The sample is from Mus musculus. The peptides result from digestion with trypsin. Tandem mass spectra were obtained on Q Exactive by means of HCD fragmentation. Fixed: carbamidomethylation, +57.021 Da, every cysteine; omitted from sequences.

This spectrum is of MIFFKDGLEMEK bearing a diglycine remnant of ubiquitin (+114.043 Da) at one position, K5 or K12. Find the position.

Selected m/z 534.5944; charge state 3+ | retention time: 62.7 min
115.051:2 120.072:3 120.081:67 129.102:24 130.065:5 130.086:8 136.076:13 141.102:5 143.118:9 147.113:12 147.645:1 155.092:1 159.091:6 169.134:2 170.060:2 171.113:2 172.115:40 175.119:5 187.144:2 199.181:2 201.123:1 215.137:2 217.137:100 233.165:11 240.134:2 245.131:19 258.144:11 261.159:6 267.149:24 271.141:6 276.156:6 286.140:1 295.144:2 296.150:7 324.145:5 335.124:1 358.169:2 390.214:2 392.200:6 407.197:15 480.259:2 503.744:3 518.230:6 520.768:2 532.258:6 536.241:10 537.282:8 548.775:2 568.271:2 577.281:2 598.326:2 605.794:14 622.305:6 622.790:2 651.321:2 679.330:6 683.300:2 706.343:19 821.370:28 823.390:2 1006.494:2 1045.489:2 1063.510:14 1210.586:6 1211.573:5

Localized to K5: MIFFK[+114.0429]DGLEMEK. Putting the modification on K5 matches y3 at 407.197, y6 at 706.343 and y7 at 821.370; putting it on K12 does not.

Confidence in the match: almost certain, 99%
Fragment assignments: y1 (147.113), y2 (276.156), y3 (407.197), y4 (536.241), y6 (706.343), y7 (821.370), y8 (1063.510), y8++ (532.258), y9 (1210.586), y9++ (605.794), y10++ (679.330), b2 (245.131), b3 (392.200), y1-H2O (129.102), y1-NH3 (130.086), y2-H2O (258.144), y4-H2O (518.230), y8-H2O (1045.489), a2 (217.137), internal GL-CO (143.118), internal GL (171.113), internal IF-CO (233.165), internal IF (261.159), internal FF-CO (267.149), internal DGL (286.140), internal FF (295.144), internal FK[+114.0429] (390.214), internal FFK[+114.0429] (537.282), Imm-F (120.081)